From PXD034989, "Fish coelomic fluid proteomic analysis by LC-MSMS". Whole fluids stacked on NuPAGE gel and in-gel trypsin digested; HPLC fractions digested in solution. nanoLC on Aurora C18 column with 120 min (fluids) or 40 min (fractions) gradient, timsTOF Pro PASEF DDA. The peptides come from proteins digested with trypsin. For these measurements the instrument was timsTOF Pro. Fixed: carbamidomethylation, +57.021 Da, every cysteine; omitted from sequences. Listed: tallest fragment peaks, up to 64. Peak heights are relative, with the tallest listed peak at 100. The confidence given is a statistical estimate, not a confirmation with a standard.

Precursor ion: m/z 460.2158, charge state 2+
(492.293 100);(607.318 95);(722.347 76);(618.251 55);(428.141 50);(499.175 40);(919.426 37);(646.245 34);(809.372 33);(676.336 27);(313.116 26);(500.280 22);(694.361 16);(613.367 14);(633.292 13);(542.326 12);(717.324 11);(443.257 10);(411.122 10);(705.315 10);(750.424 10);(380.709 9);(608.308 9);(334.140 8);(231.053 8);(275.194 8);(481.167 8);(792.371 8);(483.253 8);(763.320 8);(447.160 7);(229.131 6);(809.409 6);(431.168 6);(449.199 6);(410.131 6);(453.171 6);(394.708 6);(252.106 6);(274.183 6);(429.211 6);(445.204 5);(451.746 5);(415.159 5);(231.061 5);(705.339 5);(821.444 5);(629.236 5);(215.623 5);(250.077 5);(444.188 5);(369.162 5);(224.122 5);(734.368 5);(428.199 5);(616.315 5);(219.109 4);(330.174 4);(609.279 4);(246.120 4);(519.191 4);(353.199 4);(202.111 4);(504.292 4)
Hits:
  [Gln->pyro-Glu]-QSNDAFVR | 0.80
Observed mass: 918.417 Da
Identified fragments:
(492.293 100) y4;(607.318 95) y5;(722.347 76) none;(618.251 55) a6;(428.141 50) b4;(499.175 40) b5;(919.426 37) prec;(646.245 34) b6;(809.372 33) none;(676.336 27) none;(313.116 26) b3;(500.280 22) none;(694.361 16) none;(613.367 14) none;(633.292 13) none;(542.326 12) none;(717.324 11) none;(443.257 10) none;(411.122 10) none;(705.315 10) none;(750.424 10) none;(380.709 9) none;(608.308 9) none;(334.140 8) internal-DAF;(231.053 8) none;(275.194 8) none;(481.167 8) b5-18;(792.371 8) none;(483.253 8) none;(763.320 8) none;(447.160 7) none;(229.131 6) none;(809.409 6) none;(431.168 6) none;(449.199 6) none;(410.131 6) b4-18;(453.171 6) none;(394.708 6) none;(252.106 6) none;(274.183 6) y2;(429.211 6) none;(445.204 5) none;(451.746 5) none;(415.159 5) none;(231.061 5) none;(705.339 5) none;(821.444 5) none;(629.236 5) none;(215.623 5) none;(250.077 5) none;(444.188 5) none;(369.162 5) none;(224.122 5) none;(734.368 5) none;(428.199 5) none;(616.315 5) none;(219.109 4) none;(330.174 4) none;(609.279 4) none;(246.120 4) none;(519.191 4) none;(353.199 4) none;(202.111 4) none;(504.292 4) none